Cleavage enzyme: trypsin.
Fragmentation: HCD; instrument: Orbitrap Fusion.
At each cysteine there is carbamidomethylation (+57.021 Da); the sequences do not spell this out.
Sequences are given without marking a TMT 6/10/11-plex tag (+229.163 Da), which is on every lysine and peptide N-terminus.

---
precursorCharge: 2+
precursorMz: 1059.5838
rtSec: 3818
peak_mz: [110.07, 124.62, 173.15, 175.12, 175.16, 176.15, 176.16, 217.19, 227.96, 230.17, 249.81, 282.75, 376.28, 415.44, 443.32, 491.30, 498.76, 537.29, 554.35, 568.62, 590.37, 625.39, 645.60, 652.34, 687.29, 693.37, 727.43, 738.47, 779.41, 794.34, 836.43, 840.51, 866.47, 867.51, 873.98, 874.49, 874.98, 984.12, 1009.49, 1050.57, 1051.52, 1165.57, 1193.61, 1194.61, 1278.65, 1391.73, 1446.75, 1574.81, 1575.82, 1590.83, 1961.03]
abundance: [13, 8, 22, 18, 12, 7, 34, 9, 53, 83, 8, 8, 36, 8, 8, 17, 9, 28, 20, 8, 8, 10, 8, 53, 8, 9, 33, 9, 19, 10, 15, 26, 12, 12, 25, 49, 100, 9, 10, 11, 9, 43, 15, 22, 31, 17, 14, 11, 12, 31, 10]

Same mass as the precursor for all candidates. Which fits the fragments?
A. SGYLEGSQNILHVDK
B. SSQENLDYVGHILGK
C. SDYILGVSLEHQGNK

Option A: SGYLEGSQNILHVDK.

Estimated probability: 0.99
Fragment matches: 110.07 (immonium H), 230.17 (whole tag), 376.28 (y1), 491.30 (y2), 537.29 (b3), 590.37 (y3), 727.43 (y4), 779.41 (b5), 836.43 (b6), 840.51 (y5), 1050.57 (precursor-H2O(2+)), 1051.52 (b8), 1165.57 (b9), 1278.65 (b10), 1391.73 (b11)